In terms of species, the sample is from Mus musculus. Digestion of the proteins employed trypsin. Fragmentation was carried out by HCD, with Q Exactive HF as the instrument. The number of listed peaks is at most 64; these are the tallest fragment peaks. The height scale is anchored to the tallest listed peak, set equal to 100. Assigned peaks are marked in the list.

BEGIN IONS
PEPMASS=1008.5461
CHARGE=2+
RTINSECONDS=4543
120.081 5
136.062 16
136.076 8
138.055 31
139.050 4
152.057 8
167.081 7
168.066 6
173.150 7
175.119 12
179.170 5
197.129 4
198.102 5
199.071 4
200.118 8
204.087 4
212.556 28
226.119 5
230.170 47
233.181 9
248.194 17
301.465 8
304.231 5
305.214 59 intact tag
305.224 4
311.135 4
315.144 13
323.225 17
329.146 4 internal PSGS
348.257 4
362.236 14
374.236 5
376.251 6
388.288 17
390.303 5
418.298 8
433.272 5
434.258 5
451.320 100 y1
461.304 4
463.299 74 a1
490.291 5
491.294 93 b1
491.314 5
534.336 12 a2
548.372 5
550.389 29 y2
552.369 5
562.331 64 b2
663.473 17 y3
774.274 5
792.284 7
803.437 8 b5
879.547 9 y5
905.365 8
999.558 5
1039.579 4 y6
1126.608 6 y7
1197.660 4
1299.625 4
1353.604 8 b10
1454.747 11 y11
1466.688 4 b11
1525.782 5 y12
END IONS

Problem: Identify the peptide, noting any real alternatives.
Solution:
- [TMTpro]-WAPSGSSC[Carbamidomethyl]SELVK[TMTpro] 90%